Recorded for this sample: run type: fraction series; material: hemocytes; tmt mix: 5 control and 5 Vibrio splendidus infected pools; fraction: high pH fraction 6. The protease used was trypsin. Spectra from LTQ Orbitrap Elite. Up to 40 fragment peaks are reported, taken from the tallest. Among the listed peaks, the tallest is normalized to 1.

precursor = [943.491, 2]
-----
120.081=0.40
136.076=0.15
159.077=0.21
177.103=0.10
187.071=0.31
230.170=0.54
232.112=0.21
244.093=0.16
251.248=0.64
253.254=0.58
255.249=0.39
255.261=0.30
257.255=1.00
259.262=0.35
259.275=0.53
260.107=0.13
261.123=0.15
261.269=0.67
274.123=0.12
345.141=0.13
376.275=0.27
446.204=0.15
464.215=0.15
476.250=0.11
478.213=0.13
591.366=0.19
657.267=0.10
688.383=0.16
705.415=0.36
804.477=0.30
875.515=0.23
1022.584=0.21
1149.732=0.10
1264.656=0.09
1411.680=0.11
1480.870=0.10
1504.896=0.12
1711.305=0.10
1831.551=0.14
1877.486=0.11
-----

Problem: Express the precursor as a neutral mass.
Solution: (m/z − 1.00728) × 2 = 1884.967 Da.

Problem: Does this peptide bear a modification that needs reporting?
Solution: Yes, the peptide has carbamidomethylation on C7 and a TMT 6/10/11-plex tag on K15.

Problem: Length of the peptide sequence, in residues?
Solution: A total of 15 residues.

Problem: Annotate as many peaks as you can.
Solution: 376.275 -> y1+; 591.366 -> y3+; 705.415 -> y4+; 804.477 -> y5+; 875.515 -> y6+; 1022.584 -> y7+; 159.077 -> b2+; 345.141 -> b4+; 688.383 -> y4-NH3+; 1264.656 -> y9-NH3+; 244.093 -> internal GEG; 478.213 -> internal GFLC(+57.02); 120.081 -> imm(F); 230.170 -> intact tag

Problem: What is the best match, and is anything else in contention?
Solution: TGEGFLC(+57.02)VFAVNNTK(+229.16)
Match probability: 99%

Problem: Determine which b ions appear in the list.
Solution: b2 and b4.